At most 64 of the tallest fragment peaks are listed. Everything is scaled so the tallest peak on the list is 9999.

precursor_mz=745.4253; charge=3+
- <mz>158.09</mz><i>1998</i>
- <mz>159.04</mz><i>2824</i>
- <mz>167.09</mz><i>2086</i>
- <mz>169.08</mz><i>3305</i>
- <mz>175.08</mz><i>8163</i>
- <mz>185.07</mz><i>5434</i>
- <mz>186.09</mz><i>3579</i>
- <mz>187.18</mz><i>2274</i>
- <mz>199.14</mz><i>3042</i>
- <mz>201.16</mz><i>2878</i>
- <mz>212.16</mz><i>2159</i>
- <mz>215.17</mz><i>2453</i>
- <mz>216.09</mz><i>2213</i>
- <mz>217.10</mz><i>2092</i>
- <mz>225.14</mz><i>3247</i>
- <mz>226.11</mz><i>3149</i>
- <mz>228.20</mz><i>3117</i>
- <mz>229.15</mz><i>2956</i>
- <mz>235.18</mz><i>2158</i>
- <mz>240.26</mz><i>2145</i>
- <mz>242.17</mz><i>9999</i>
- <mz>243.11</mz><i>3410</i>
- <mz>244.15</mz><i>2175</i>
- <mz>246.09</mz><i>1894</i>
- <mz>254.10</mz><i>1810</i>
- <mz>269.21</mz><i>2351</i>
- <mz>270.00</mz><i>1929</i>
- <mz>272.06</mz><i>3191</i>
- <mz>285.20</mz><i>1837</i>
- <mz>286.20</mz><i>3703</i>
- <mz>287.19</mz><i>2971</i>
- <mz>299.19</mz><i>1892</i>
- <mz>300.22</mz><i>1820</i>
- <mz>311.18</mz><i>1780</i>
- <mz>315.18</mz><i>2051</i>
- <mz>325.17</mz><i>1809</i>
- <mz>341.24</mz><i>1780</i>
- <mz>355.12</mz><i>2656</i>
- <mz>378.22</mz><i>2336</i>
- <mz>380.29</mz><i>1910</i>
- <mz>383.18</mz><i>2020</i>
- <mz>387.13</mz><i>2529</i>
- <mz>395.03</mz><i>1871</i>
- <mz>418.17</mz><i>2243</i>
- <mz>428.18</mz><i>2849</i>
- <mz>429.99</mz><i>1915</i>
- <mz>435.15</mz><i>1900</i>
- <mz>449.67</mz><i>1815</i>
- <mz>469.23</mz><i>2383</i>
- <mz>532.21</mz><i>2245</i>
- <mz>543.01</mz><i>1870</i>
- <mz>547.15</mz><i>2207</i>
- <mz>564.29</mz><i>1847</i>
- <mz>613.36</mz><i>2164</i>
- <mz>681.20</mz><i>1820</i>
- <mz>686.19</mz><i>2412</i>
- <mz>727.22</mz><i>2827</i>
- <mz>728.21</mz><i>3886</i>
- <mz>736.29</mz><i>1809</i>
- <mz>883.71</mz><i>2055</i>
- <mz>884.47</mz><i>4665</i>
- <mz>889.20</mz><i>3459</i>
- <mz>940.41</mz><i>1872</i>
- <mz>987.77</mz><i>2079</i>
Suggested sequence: LQIIPAQSVIASDARPSQAIR
Confidence: fairly high
Formula: C97H168N30O30 | Monoisotopic mass: 2233.2543 Da | Cleavages seen: 5 of 20 | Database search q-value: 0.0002 | From protein: Phosphate acyltransferase (plsX, P65737) | Organism: Escherichia coli | Observed mass: 2233.254 Da | Residues the ladder does not order: L1-Q2, P5-I10, A11-I20
Identified fragments:
- 158.09: y1-NH3+
- 175.08: y1+
- 242.17: b2+
- 341.24: y3-H2O+
- 355.12: b3+
- 469.23: y4-H2O+
- 532.21: b10++
- 884.47: y17++
- 940.41: y18++

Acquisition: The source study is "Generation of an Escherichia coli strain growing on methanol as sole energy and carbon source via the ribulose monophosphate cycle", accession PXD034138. The sample was sourced from Escherichia coli. The study compares the proteome of an ancestral methanol-dependent Escherichia coli strain (BW25113 ΔfrmA ΔtpiA expressing mdh, hps and phi) grown on methanol plus pyruvate with that of an evolved synthetic methylotroph grown on methanol alone. Five biological replicate cultures per strain were harvested at mid-exponential phase and analysed by label-free proteomics. Cell pellets were lysed in 8 M urea by sonication, then reduced (TCEP), alkylated (iodoacetamide) and digested with trypsin. Peptides were desalted on C18 and analysed by nanoLC (M-Class, C18) on an Orbitrap Fusion Lumos. Sample details: material: cells. Proteins were proteolysed with trypsin. The mass spectrometer used for acquisition was Orbitrap Fusion Lumos. Fragment masses are of low resolution, good to about 0.5 m/z.